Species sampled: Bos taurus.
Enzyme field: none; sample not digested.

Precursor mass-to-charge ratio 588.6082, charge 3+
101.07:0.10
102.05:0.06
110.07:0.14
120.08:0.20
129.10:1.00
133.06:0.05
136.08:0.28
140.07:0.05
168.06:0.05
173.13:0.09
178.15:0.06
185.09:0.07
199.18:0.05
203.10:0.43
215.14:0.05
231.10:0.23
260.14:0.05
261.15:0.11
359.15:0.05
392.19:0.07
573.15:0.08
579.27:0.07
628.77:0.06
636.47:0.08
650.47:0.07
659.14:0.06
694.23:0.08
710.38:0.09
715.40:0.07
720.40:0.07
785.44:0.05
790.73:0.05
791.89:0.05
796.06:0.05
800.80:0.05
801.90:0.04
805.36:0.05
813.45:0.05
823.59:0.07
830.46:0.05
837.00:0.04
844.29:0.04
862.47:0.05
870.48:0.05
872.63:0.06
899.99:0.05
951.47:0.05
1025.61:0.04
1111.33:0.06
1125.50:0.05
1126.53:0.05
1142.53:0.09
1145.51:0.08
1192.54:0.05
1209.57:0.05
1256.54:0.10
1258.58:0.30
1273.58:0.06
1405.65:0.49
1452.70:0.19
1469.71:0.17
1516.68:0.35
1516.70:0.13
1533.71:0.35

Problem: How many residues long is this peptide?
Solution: It contains 14 residues.

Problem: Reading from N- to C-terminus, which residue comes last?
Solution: Asparagine (N)

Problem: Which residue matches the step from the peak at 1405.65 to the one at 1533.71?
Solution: Between the peaks lies a gap of 128.06, matching glutamine (Q), for which the residue mass is 128.06.

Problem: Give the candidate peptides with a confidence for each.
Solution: TEQFTAM[+15.9949]RDLYMKN (fairly high); alternatively TEQFTAMRDLYM[+15.9949]KN (very low)
Positional isomers that this scan does not fully resolve.

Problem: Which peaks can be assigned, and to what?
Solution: 101.07 is imm(Q), 102.05 is imm(E), 120.08 is imm(F), 133.06 is y1, 136.08 is imm(Y), 203.10 is a2, 231.10 is b2, 261.15 is y2, 359.15 is b3, 392.19 is y3, 579.27 is y9^2, 1258.58 is y10, 1405.65 is y11, 1469.71 is y12-64, 1516.68 is y12-17, 1533.71 is y12

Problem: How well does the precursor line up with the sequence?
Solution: The error is +0.5 ppm, given a calculated m/z of 588.6079.